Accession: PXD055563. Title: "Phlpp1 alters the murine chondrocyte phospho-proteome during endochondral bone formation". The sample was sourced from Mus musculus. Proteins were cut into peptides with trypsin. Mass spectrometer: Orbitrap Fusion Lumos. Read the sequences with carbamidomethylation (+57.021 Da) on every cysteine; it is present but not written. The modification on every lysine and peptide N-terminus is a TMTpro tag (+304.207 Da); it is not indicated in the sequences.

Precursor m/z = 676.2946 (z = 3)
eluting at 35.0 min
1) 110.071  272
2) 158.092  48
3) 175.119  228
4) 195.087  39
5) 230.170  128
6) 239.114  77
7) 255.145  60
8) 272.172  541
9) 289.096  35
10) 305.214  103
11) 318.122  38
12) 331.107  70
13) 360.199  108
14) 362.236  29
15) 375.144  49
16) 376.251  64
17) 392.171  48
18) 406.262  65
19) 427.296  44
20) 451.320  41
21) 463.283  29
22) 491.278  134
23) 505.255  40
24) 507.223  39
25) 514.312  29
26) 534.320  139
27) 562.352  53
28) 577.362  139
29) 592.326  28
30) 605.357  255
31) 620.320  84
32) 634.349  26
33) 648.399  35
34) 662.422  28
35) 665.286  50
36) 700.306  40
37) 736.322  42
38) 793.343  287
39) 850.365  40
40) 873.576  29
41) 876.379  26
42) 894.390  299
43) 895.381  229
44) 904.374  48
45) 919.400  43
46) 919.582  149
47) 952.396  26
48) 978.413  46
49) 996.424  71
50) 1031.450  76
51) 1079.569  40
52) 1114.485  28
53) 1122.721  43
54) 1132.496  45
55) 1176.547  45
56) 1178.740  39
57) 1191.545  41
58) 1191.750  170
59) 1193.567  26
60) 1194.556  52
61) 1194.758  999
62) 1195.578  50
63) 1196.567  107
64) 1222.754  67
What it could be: {"ADECDTHTGACLGCR": "very strong, 99%"}
PTMs: only the fixed ones
Monoisotopic mass: 2025.8627 Da
Precursor error: -0.4 ppm
Backbone bonds with an ion: 12 of 14
Organism: Mus musculus
Observed mass: 2025.862 Da
Order not shown by the fragments: C4-D5, G13-C14
Matched peaks:
1) 110.071  272 = immonium H
2) 158.092  48 = y1-NH3
3) 175.119  228 = y1
4) 195.087  39 = ?
5) 230.170  128 = ?
6) 239.114  77 = ?
7) 255.145  60 = ?
8) 272.172  541 = ?
9) 289.096  35 = internal GAC
10) 305.214  103 = whole tag
11) 318.122  38 = y2-NH3
12) 331.107  70 = ?
13) 360.199  108 = ?
14) 362.236  29 = ?
15) 375.144  49 = y3-NH3
16) 376.251  64 = b1
17) 392.171  48 = y3
18) 406.262  65 = ?
19) 427.296  44 = ?
20) 451.320  41 = ?
21) 463.283  29 = a2
22) 491.278  134 = b2
23) 505.255  40 = y4
24) 507.223  39 = y9-H2O++
25) 514.312  29 = ?
26) 534.320  139 = ?
27) 562.352  53 = ?
28) 577.362  139 = ?
29) 592.326  28 = a3
30) 605.357  255 = ?
31) 620.320  84 = b3
32) 634.349  26 = ?
33) 648.399  35 = ?
34) 662.422  28 = ?
35) 665.286  50 = y5
36) 700.306  40 = ?
37) 736.322  42 = y6
38) 793.343  287 = y7
39) 850.365  40 = ?
40) 873.576  29 = ?
41) 876.379  26 = y8-H2O
42) 894.390  299 = y8
43) 895.381  229 = b5
44) 904.374  48 = ?
45) 919.400  43 = ?
46) 919.582  149 = ?
47) 952.396  26 = ?
48) 978.413  46 = b6-H2O
49) 996.424  71 = b6
50) 1031.450  76 = y9
51) 1079.569  40 = ?
52) 1114.485  28 = y10-H2O
53) 1122.721  43 = ?
54) 1132.496  45 = y10
55) 1176.547  45 = ?
56) 1178.740  39 = ?
57) 1191.545  41 = ?
58) 1191.750  170 = ?
59) 1193.567  26 = ?
60) 1194.556  52 = ?
61) 1194.758  999 = ?
62) 1195.578  50 = ?
63) 1196.567  107 = ?
64) 1222.754  67 = ?